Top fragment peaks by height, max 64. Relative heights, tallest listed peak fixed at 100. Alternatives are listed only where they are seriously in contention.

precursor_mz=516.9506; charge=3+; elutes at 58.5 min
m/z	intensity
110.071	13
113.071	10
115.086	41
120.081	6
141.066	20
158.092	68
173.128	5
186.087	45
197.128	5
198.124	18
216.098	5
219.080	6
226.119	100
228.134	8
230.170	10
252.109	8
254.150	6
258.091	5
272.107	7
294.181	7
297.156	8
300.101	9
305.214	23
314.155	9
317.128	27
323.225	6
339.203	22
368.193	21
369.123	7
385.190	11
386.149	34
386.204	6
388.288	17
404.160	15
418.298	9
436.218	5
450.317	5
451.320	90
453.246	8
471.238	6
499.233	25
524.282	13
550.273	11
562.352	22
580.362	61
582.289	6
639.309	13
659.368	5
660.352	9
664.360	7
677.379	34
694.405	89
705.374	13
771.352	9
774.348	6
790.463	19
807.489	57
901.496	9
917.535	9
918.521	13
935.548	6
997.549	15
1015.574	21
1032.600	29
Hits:
  NAMSLPQLNEK[+304.2071] (near certain)
Molecular formula: C60[13C]7H114N16[15N]2O21S
Monoisotopic mass: 1547.8302 Da
Precursor mass error: -0.2 ppm
Intensity explained: 70%
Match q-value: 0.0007
Species: Rattus norvegicus
Neutral mass: 1547.830 Da
Peaks accounted for:
- 451.320: y1 +K[+304.2071]
- 580.362: y2 +E
- 694.405: y3 +N
- 807.489: y4 +L
- 935.548: y5 +Q
- 1032.600: y6 +P
- 186.087: b2 +NA
- 317.128: b3 +M
- 404.160: b4 +S
- 562.352: y2-H2O
- 677.379: y3-NH3
- 790.463: y4-NH3
- 917.535: y5-H2O
- 918.521: y5-NH3
- 1015.574: y6-NH3
- 300.101: b3-NH3
- 386.149: b4-H2O
- 499.233: b5-H2O
- 158.092: a2
- 198.124: internal PQ-CO
- 219.080: internal MS
- 226.119: internal PQ
- 228.134: internal LN
- 339.203: internal LPQ
- 453.246: internal PQLN
- 582.289: internal PQLNE
- 305.214: intact tag

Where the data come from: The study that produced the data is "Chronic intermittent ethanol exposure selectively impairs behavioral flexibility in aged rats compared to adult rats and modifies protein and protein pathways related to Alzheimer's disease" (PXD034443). This one is from Rattus norvegicus. Sample details: material: hippocampus; time: young adult (8 weeks old at start); tmt mix: ethanol gavage and water gavage rats; fraction: 21. Digestion was done with trypsin. Instrument of acquisition: Q Exactive HF.